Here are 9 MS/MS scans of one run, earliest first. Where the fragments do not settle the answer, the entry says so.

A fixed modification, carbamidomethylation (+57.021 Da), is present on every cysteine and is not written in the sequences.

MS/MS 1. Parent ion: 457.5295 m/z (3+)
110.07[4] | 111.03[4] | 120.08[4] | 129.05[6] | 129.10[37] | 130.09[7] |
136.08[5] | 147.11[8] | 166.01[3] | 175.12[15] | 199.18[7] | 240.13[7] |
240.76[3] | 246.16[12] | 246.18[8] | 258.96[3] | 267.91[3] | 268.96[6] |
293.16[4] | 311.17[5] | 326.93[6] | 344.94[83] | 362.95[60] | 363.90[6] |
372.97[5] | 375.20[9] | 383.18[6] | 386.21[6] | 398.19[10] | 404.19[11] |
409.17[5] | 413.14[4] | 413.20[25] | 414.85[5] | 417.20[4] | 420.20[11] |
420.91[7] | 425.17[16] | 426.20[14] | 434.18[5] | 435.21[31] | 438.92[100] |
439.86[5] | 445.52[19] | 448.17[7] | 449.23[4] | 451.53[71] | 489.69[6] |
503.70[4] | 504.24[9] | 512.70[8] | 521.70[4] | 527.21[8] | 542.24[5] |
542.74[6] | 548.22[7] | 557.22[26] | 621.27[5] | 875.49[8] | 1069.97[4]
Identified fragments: y1 +R 175.12 | y2 +A 246.16 | y3 +E 375.20 | y4 +E 504.24 | y8++ 521.70 | y9++ +A 557.22 | y10++ +K 621.27 | b7++ 434.18 | y8-H2O++ 512.70 | y9-H2O++ 548.22 | b2-H2O 240.13 | b3-H2O 311.17 | b7-H2O++ 425.17 | b8-H2O++ 489.69 | p-H2O+++ 451.53
Candidate sequences:
1) EKAEEIEEEAR with a calcium ion in place of two protons (+37.947 Da) (unlocalised) - 0.90

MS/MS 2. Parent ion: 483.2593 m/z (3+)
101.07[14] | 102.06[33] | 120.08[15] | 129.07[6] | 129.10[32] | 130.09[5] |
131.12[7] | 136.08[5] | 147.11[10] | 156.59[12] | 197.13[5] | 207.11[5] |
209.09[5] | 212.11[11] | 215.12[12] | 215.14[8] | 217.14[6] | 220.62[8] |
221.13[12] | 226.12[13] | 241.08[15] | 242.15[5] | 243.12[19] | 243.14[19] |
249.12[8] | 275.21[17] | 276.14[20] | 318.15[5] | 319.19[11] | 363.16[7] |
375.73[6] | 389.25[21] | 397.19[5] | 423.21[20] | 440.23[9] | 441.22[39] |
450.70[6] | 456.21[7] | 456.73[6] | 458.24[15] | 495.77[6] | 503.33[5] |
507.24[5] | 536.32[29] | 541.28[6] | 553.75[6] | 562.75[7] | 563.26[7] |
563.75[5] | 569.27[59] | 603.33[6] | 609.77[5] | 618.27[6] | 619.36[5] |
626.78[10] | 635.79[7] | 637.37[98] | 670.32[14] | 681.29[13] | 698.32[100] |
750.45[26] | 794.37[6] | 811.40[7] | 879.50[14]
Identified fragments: y1 +K 147.11 | y2 +K 275.21 | y3 +N 389.25 | y4 +F 536.32 | y5 +T 637.37 | y5++ 319.19 | y6 +I 750.45 | y6++ 375.73 | y7 +E 879.50 | b4 441.22 | b5 +Q 569.27 | b6 +E 698.32 | b7 +I 811.40 | y1-H2O 129.10 | y1-NH3 130.09 | b2-CH4SO 197.13 | b2-H2O 243.12 | b4-H2O 423.21 | b6-NH3 681.29 | b7-NH3 794.37 | a5 541.28 | a6 670.32 | int(IT) 215.14 | int(TF-CO) 221.13 | int(NK) 243.14 | int(TF) 249.12 | int(TFN) 363.16 | imm. Q 101.07 | imm. E 102.06 | imm. F 120.08
Candidate sequences:
1) M(+15.99)LPT(-18.01)QEITFNKK - 0.25

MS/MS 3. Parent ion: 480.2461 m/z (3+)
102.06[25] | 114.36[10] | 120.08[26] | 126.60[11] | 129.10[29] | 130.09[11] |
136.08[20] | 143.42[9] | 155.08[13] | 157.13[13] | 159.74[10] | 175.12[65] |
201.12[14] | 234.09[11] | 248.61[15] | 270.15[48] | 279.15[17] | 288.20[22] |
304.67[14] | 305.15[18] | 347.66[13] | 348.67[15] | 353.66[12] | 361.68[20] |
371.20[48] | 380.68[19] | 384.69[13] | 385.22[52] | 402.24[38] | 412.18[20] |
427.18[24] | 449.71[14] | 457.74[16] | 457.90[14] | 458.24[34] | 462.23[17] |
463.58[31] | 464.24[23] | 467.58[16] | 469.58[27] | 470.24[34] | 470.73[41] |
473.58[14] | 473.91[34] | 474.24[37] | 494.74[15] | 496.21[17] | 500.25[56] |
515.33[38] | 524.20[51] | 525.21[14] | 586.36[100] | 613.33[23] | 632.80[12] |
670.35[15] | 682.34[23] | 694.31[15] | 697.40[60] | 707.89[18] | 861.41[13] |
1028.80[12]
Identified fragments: y1 +R 175.12 | y2 +L 288.20 | y3 +N 402.24 | y4 +L 515.33 | y5 +A 586.36 | y8++ +LSE(+23.96) 470.24 | b3 +RVD 371.20 | b4 +E 500.25 | b5 +L 613.33 | b7++ +SE(+23.96) 427.18 | b11++ 632.80 | y3-NH3 385.22 | b6-H2O 682.34 | p-H2O+++ 474.24 | int(LS) 201.12 | imm. E 102.06
Candidate sequences:
1) RVDELSEALNLR, carrying an aluminium ion in place of three protons (+23.958 Da) at an undetermined site - 0.90

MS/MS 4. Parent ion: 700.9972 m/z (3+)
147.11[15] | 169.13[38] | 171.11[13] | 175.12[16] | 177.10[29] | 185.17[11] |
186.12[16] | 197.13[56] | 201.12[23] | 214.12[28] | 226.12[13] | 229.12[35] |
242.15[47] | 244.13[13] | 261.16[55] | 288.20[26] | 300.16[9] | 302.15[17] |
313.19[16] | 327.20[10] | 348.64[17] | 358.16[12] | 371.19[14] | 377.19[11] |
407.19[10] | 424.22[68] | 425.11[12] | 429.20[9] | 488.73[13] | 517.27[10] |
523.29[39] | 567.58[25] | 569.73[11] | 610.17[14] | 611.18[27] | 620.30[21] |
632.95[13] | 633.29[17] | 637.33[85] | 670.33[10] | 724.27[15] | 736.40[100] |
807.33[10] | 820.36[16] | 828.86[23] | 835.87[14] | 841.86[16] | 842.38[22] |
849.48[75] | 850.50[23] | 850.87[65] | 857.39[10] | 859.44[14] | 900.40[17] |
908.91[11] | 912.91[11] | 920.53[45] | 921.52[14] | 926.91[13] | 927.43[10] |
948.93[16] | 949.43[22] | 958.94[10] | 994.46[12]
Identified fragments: y1 +R 175.12 | y5 517.27 | y9 994.46 | y15++ 850.87 | y16++ +V 900.40 | y17++ +P 948.93 | b3 +GFP 302.15 | y9-H2O++ 488.73 | y15-H2O++ 841.86 | y15-NH3++ 842.38 | a2 177.10 | y17++ 13C 949.43
Candidate sequences:
1) GFPVPTLPEM(+15.99)PNEHSPGTR plus a sodium ion in place of a proton (+21.982 Da), site not determined - 0.35

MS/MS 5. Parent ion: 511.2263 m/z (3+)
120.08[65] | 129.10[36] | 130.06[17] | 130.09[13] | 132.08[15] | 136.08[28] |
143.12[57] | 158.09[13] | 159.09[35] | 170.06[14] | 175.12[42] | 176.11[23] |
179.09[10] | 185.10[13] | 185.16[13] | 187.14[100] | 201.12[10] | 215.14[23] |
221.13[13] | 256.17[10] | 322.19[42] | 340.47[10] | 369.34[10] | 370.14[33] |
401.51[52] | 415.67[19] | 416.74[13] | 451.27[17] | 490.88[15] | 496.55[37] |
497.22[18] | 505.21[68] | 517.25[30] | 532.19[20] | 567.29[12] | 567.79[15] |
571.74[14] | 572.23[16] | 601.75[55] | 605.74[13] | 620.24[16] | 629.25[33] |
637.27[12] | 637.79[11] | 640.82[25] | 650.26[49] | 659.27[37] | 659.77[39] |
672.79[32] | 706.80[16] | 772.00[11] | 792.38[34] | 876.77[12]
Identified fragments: y1 +R 175.12 | y2 +F 322.19 | y9++ 601.75 | y9+++ 401.51 | y10++ +D 659.27 | b2 +TL 215.14 | b10++ 605.74 | y1-NH3 158.09 | y10-H2O++ 650.26 | y11-H2O++ 706.80 | a2 187.14 | p-H2O+++ 505.21 | imm. F 120.08 | imm. Y 136.08 | imm. W 159.09 | y10++ 13C 659.77
Candidate sequences:
1) TLDGWYALHDFR, carrying a calcium ion in place of two protons (+37.947 Da) at an undetermined site - 0.35

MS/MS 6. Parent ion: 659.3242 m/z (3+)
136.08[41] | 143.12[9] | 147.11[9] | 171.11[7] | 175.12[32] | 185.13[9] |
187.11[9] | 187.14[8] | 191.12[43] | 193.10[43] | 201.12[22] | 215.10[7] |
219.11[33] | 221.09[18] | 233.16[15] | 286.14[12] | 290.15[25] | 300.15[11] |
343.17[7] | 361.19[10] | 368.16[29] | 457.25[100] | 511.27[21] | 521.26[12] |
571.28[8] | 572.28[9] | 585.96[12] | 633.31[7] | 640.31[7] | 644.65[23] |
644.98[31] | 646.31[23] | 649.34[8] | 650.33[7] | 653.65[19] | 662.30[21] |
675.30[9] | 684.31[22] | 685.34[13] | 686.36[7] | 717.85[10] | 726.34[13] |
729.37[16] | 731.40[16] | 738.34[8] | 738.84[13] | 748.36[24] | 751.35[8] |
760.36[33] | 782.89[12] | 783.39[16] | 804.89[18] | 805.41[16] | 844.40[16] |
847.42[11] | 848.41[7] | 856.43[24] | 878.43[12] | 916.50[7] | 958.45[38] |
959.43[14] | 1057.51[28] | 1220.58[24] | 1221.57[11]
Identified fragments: y1 +R 175.12 | y4 +PNA 457.25 | y5 +D 572.28 | y12++ 684.31 | y13++ +K 748.36 | y14++ +I 804.89 | y15++ +F 878.43 | y15+++ 585.96 | b2 +GY 221.09 | b3 +F 368.16 | b11++ 646.31 | b13++ +LD 760.36 | y3-NH3 343.17 | y12-H2O++ 675.30 | b13-H2O++ 751.35 | a2 193.10 | p-NH3+++ 653.65 | imm. Y 136.08
Candidate sequences:
1) GYFIKPTIFADLDPNAR plus a calcium ion in place of two protons (+37.947 Da), site not determined - 0.90

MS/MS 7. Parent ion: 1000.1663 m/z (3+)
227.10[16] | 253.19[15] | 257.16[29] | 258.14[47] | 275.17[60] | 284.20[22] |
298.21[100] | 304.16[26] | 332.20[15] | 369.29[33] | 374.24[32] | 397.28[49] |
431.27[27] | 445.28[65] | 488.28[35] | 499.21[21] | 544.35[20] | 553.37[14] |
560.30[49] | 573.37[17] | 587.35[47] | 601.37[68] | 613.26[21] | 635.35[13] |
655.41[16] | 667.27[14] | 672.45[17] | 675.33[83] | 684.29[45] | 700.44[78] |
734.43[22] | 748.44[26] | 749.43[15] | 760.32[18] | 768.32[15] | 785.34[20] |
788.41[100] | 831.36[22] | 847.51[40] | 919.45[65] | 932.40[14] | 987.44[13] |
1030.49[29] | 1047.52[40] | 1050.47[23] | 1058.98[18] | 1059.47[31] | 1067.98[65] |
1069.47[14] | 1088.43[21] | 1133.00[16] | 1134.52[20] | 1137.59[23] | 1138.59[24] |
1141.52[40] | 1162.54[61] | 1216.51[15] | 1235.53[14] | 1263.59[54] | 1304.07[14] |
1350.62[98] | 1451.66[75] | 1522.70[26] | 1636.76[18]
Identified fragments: y2 +QK 275.17 | y3 +V 374.24 | y4 +A 445.28 | y5 +D 560.30 | y6 +D 675.33 | y7 +L 788.41 | y8 +M 919.45 | y9 +Q 1047.52 | y10 +D 1162.54 | y11 +T 1263.59 | y12 +S 1350.62 | y13 +T 1451.66 | y14 +A 1522.70 | b3 +LAL 298.21 | b4 +V 397.28 | b5 +F 544.35 | b6 +G 601.37 | b7 +V 700.44 | b8 +F 847.51 | y2-H2O 257.16 | y2-NH3 258.14 | y9-NH3 1030.49 | a4 369.29 | a6 573.37 | int(ALV) 284.20 | int(VFG) 304.16 | int(ALVF) 431.27
Candidate sequences:
1) LALVFGVFP(+15.99)ESGQNATSTDQMLDDAVQK via the M+1 peak - 0.90

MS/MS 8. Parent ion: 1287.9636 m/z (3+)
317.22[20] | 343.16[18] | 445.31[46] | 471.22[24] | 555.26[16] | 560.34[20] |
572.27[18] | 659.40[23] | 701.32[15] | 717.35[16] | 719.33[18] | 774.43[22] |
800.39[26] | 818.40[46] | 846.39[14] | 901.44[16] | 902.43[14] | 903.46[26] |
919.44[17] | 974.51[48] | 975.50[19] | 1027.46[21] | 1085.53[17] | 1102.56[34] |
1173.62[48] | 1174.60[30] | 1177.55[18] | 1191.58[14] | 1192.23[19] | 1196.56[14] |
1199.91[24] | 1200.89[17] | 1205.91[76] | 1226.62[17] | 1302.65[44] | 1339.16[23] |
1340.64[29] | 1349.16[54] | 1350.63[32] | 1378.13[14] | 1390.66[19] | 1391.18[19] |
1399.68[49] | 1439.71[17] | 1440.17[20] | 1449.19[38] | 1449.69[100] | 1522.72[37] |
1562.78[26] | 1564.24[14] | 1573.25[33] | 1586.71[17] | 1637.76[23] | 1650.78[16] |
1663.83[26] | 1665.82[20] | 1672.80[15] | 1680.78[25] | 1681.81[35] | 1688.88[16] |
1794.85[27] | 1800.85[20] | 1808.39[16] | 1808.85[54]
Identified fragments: y3 +AVK 317.22 | y4 +K 445.31 | y5 +D 560.34 | y6 +V 659.40 | y7 +D 774.43 | y8 +E 903.46 | y9 +A 974.51 | y10 +Q 1102.56 | y11 +A 1173.62 | y12 +E 1302.65 | y13 +F 1449.69 | y14 +L 1562.78 | y15 +T 1663.83 | y16 +M 1794.85 | y25++ 1349.16 | y26++ +T 1399.68 | y27++ +V 1449.19 | y28++ +F 1522.72 | y29++ +T 1573.25 | y32++ +SGA 1680.78 | y35++ +PSA 1808.39 | y35+++ 1205.91 | b8 717.35 | b9 +T 818.40 | b35++ 1808.85 | y10-NH3 1085.53 | y25-NH3++ 1340.64 | y26-H2O++ 1390.66 | y26-NH3++ 1391.18 | y27-H2O++ 1440.17 | y29-H2O++ 1564.24 | b9-H2O 800.39 | int(PSAS) 343.16 | int(PSASGA) 471.22
Candidate sequences:
1) FVPSASGATFVTPNPATGETLMTLFEAQAEDVDKAVK plus a sodium ion in place of a proton (+21.982 Da), site not determined - 0.90

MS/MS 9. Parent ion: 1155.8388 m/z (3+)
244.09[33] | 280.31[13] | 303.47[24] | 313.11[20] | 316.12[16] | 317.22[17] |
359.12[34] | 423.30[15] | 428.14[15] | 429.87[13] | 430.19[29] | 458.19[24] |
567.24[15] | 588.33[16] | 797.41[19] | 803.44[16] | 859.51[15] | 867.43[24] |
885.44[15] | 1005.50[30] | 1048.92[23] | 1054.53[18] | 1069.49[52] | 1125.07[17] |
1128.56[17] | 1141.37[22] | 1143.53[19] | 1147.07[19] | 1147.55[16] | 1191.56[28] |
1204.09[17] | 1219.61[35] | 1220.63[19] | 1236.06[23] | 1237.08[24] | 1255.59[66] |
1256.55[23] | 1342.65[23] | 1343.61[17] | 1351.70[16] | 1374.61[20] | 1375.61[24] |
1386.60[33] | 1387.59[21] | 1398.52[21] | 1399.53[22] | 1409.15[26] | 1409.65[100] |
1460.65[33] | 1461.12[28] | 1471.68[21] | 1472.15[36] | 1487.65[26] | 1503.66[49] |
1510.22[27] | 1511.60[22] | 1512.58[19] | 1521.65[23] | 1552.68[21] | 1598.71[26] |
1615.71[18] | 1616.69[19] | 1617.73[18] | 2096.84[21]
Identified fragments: y3 +GLK 317.22 | y8 867.43 | y10 +SD 1069.49 | y11 +W 1255.59 | y12 +M 1386.60 | y13 +T 1487.65 | y14 +Q 1615.71 | y19++ 1143.53 | y21++ +GQ 1236.06 | y26++ 1503.66 | b3 +GEG 244.09 | b4 +D 359.12 | b5 +V 458.19 | y10-CH4SO 1005.50 | y14-NH3 1598.71 | a5 430.19
Candidate sequences:
1) GEGDVSGDFEGQLDQWKQTMWSDAM(+15.99)NAFGLK via the M+2 peak - 0.75
2) GEGDVSGDFEGQ(+0.98)LDQWKQTMWSDAM(+15.99)NAFGLK via the M+1 peak - 0.10
The 1 Da shift has two readings: isotope or deamidation.

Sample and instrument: Sample species: Bacillus atrophaeus ATCC 9372. Experimental condition: strain: ATCC 9372; material: spores; extract: SDS-PAGE single band, trypsin digest. Protease used: trypsin. Run on Q Exactive HF.